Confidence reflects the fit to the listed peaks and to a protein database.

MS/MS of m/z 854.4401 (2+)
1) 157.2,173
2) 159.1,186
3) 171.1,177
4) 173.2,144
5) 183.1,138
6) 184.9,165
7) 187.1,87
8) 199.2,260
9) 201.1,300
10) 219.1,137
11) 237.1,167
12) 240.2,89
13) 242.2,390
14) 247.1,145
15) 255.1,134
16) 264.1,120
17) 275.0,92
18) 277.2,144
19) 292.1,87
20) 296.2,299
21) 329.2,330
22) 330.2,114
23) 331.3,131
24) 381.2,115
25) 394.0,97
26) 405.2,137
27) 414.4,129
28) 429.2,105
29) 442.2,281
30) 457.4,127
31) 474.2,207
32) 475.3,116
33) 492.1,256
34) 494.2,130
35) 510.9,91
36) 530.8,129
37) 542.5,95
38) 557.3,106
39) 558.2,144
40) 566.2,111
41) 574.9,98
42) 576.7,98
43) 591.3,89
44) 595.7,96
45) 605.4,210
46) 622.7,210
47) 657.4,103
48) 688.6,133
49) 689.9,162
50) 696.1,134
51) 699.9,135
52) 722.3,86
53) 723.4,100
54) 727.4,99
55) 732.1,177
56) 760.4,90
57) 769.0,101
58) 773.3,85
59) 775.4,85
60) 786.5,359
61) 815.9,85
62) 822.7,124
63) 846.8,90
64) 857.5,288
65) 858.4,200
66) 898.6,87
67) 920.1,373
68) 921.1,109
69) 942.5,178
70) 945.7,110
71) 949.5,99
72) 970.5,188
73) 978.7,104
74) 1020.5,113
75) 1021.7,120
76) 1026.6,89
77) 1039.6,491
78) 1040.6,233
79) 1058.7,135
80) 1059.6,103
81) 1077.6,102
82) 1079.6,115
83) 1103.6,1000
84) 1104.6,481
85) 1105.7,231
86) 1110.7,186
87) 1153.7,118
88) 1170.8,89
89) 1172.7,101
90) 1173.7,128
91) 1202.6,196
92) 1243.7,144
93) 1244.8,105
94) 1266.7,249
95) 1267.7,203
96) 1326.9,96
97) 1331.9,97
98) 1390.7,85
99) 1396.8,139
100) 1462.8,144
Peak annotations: 173.2 -> a2+, 183.1 -> b2-H2O+, 201.1 -> b2+, 247.1 -> y2+, 296.2 -> b3-H2O+, 414.4 -> a4+, 442.2 -> b4+, 605.4 -> b5+, 1058.7 -> b9+, 1059.6 -> b9+ isotope, 1103.6 -> y10+, 1104.6 -> y10+ isotope, 1172.7 -> b10+, 1243.7 -> b11+, 1244.8 -> b11+ isotope, 1266.7 -> y11+, 1267.7 -> y11+ isotope, 1390.7 -> b12+
Candidate sequences:
1. ISIQYPSRLNAM(+15.99)AID (99%)
Chemical formula: C74H122N20O24S
Error: -0.3 ppm
Bond coverage: 8 of 14
Protein: GHMP kinase N-terminal domain-containing protein (Ccel_1041, B8I9E3)
Residues: 31-45
Species: Ruminiclostridium cellulolyticum
Measured neutral mass: 1706.866 Da
Order taken from the database: I1-S2, I3-Q4, P6-L9, I14-D15

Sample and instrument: Proteins were subjected to digestion with trypsin. The peptide ions were fragmented by HCD; the mass spectrometer was LTQ Orbitrap Elite. Fragments were measured at unit resolution, so match them within 0.5 m/z.